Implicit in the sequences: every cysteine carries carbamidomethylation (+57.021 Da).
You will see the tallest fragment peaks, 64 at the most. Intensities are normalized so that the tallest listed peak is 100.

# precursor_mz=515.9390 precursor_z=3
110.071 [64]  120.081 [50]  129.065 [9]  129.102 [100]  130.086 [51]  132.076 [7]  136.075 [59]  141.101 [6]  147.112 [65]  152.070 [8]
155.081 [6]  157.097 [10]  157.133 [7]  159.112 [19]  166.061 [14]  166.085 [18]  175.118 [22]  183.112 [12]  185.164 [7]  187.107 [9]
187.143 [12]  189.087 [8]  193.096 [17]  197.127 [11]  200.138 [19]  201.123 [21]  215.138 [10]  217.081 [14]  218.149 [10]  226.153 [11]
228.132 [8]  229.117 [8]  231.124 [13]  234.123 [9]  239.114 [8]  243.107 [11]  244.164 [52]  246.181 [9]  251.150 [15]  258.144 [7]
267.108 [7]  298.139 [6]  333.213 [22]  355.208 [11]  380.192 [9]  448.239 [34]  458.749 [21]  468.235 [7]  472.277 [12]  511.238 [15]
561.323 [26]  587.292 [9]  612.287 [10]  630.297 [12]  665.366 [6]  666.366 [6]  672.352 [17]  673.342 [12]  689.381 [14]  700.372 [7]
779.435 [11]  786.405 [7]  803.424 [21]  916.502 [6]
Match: [Carbamyl]-GYKHTLNQIDSVK, 70%
Annotation: immonium H at 110.071, y1-18 at 129.102, y1-17 at 130.086, immonium Y at 136.075, y1 at 147.112, y2 at 246.181, y3 at 333.213, y4 at 448.239, b4-18 at 511.238, y5 at 561.323, b5-18 at 612.287, b5 at 630.297, y6-17 at 672.352, y6 at 689.381, y7 at 803.424, y8 at 916.502

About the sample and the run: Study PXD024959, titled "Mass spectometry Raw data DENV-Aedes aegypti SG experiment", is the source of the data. Species in the dataset: Aedes aegypti and Dengue virus. Protein cleavage by trypsin.